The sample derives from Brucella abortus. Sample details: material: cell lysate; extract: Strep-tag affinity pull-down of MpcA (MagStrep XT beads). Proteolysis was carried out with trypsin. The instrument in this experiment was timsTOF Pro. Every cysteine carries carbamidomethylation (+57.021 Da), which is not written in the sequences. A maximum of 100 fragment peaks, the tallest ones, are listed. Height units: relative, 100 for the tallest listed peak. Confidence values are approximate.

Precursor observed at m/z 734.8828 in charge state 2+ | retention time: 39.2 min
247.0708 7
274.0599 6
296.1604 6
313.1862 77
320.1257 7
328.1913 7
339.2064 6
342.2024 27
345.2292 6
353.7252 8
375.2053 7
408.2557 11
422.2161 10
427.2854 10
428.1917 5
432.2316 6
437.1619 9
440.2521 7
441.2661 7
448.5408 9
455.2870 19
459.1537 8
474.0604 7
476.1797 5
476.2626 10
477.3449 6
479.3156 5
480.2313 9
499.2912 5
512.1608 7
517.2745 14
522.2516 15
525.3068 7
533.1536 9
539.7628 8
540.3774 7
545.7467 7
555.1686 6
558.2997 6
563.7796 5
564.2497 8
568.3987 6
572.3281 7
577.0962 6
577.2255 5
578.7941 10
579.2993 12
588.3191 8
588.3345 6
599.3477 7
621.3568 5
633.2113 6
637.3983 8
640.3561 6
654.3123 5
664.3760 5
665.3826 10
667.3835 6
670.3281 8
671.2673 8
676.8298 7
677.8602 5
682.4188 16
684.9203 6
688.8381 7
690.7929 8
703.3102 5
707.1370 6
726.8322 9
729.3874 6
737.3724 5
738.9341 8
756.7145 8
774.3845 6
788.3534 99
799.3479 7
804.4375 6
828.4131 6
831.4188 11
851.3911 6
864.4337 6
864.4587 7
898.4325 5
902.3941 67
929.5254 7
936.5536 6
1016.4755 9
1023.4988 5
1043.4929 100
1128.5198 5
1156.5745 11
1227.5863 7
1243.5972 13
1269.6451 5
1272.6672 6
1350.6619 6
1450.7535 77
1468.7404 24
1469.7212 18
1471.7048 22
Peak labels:
ion	m/z
y4	517.2745
y5	588.3191
y6	774.3845
y7	831.4188
y9	1043.4929
y9²⁺	522.2516
y10	1156.5745
y10²⁺	578.7941
y11	1269.6451
b3	313.1862
b3-NH3	296.1604
b4-H2O	408.2557
b8-NH3	864.4337
y10²⁺ isotope	579.2993
Possible peptides:
1) QALLPDGWAENVR: 0.99
PTMs: none; Monoisotopic mass: 1467.7470 Da; Error: +2.7 ppm; Matched intensity: 25%; Protein: Atz/Trz family protein (BruAb2_0305, Q579E6); Organism: Brucella abortus; Precursor neutral mass: 1467.751 Da
Probable second peptide in the scan: LIDLLNPENESGR [z=2] - b3 342.2024, b4 455.2870, b6 682.4188, y7 788.3534, y8 902.3941, y11 1243.5972